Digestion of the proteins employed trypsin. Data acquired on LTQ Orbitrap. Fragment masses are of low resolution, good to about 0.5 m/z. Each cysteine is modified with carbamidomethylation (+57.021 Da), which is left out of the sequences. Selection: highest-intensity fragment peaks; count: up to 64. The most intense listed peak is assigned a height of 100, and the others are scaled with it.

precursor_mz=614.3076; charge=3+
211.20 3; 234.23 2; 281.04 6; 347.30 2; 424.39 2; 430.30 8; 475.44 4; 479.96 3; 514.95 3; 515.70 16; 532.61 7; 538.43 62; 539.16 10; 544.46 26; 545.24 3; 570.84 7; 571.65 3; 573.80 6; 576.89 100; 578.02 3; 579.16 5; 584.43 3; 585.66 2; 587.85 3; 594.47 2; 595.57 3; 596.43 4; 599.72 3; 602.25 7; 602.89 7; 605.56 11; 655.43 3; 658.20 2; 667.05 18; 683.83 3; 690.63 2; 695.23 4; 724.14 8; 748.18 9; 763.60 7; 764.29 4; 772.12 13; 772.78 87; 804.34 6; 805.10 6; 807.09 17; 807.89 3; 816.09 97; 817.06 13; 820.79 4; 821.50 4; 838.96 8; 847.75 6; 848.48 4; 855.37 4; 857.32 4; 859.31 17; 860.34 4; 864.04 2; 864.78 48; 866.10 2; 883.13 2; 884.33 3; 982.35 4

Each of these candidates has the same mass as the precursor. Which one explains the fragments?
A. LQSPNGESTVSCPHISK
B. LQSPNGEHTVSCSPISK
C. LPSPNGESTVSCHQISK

Option C.

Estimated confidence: 99%
Identified fragments:
* 211.20 = b(2)
* 347.30 = y(3)
* 430.30 = y(7)^2+
* 544.46 = y(15)^3+
* 573.80 = y(10)^2+
* 576.89 = y(16)^3+
* 667.05 = y(12)^2+
* 683.83 = b(13)^2+
* 695.23 = b(7)
* 748.18 = b(14)^2+
* 772.78 = y(14)^2+
* 804.34 = b(15)^2+
* 807.09 = y(15)-18^2+
* 816.09 = y(15)^2+
* 838.96 = b(16)-18^2+
* 859.31 = y(7)
* 860.34 = y(7) isotope
* 864.78 = y(16)^2+
* 982.35 = b(10)